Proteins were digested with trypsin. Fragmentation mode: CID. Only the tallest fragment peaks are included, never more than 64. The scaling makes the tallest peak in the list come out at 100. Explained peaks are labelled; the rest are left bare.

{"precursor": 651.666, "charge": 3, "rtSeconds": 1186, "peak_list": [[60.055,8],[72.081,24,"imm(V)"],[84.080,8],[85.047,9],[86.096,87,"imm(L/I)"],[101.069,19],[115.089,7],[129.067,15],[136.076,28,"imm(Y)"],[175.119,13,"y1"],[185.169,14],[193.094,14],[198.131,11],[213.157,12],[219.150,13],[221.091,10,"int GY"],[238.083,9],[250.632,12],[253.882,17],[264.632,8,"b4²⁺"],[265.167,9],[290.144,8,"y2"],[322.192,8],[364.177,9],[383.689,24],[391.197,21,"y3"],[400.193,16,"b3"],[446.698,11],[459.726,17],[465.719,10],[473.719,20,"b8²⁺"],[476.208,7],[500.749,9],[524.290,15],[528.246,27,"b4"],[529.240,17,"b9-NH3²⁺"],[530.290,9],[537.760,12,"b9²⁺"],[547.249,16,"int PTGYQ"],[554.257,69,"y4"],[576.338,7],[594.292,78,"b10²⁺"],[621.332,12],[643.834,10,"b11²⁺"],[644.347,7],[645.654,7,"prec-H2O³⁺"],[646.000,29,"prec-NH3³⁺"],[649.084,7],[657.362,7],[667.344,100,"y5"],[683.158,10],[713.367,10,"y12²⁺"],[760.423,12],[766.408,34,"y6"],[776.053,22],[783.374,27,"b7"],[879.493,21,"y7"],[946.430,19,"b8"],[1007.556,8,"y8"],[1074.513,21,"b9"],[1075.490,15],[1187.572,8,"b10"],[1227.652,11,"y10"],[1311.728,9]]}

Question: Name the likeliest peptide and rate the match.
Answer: RNEQPTGYQLVLYTDR, confident

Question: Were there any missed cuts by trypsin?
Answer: Yes, 1: after R1.

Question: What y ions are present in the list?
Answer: y1, y2, y3, y4, y5, y6, y7, y8, y10 and y12.